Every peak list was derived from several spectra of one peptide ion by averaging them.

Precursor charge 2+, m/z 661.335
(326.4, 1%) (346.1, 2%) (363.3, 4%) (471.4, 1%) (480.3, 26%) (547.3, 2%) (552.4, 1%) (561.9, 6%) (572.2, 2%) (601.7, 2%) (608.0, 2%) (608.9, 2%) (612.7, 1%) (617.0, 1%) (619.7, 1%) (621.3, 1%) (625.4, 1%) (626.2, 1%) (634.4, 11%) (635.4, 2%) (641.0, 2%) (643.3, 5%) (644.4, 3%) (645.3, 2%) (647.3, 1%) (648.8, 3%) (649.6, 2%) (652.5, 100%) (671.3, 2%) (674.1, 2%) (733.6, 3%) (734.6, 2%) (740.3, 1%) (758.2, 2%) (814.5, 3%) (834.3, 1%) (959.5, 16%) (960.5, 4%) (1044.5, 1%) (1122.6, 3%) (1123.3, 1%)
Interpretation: QAYPEVSSVVDK (fairly high, 90%)
Elemental formula: C58H92N14O21
Intensity explained: 76%
Backbone bonds with an ion: 4 of 11
Species: Schizosaccharomyces pombe
Order not fixed by the main ion series: Q1-A2, P4-E5, S7-K12
Identified fragments:
(326.4, 1%)(none) (346.1, 2%)(none) (363.3, 4%)(b3) (471.4, 1%)(none) (480.3, 26%)(y9++) (547.3, 2%)(none) (552.4, 1%)(none) (561.9, 6%)(y10++) (572.2, 2%)(none) (601.7, 2%)(none) (608.0, 2%)(none) (608.9, 2%)(none) (612.7, 1%)(none) (617.0, 1%)(none) (619.7, 1%)(none) (621.3, 1%)(none) (625.4, 1%)(none) (626.2, 1%)(none) (634.4, 11%)(y6) (635.4, 2%)(y6 isotope) (641.0, 2%)(none) (643.3, 5%)(none) (644.4, 3%)(none) (645.3, 2%)(none) (647.3, 1%)(none) (648.8, 3%)(none) (649.6, 2%)(none) (652.5, 100%)(prec-H2O++) (671.3, 2%)(none) (674.1, 2%)(none) (733.6, 3%)(y7) (734.6, 2%)(none) (740.3, 1%)(none) (758.2, 2%)(none) (814.5, 3%)(none) (834.3, 1%)(none) (959.5, 16%)(y9) (960.5, 4%)(y9 isotope) (1044.5, 1%)(none) (1122.6, 3%)(y10) (1123.3, 1%)(none)

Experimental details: The analysed material came from Schizosaccharomyces pombe. Fragmented by CID. Fragment tolerance: 0.5 m/z.